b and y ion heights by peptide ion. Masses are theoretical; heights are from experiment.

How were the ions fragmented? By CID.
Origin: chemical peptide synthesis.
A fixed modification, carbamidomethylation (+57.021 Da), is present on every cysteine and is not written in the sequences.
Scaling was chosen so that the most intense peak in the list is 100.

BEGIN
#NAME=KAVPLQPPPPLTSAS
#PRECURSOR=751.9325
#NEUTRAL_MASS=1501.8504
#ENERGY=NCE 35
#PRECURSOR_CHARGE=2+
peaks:
264.1190 : 2% y3+
299.2078 : 13% b3+
365.1667 : 3% y4+
396.2605 : 2% b4+
416.2580 : 1% b8++
464.7844 : 2% b9++
478.2508 : 1% y5+
509.3446 : 6% b5+
513.3107 : 2% b10++
569.8528 : 10% b11++
575.3035 : 3% y6+
620.3766 : 23% b12++
637.4032 : 83% b6+
663.8926 : 20% b13++
672.3563 : 9% y7+
699.4112 : 100% b14++
734.4559 : 76% b7+
769.4091 : 6% y8+
831.5087 : 5% b8+
866.4618 : 86% y9+
928.5615 : 5% b9+
994.5204 : 5% y10+
1025.6143 : 3% b10+
1138.6982 : 10% b11+
1204.6572 : 32% y12+
1239.7460 : 5% b12+
1374.7627 : 2% y14+
END

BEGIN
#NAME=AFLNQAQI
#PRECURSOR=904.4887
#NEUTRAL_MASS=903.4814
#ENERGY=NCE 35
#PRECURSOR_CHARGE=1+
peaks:
331.1976 : 3% y3+
332.1969 : 2% b3+
446.2398 : 4% b4+
459.2562 : 5% y4+
573.2991 : 15% y5+
574.2984 : 27% b5+
645.3355 : 60% b6+
686.3832 : 20% y6+
773.3940 : 100% b7+
833.4516 : 3% y7+
END

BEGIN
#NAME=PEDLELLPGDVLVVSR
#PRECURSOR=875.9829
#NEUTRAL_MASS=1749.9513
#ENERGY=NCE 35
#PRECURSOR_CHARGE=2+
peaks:
342.1296 : 6% b3+
361.2194 : 1% y3+
455.2137 : 3% b4+
471.2744 : 1% y9++
573.3719 : 1% y5+
584.2562 : 10% b5+
672.4403 : 3% y6+
697.3403 : 15% b6+
787.4672 : 1% y7+
810.4244 : 36% b7+
844.4887 : 2% y8+
907.4771 : 1% b8+
941.5414 : 100% y9+
1054.6255 : 20% y10+
1167.7096 : 10% y11+
1296.7522 : 4% y12+
1390.7465 : 1% b13+
1409.8362 : 1% y13+
1489.8148 : 1% b14+
1524.8632 : 1% y14+
END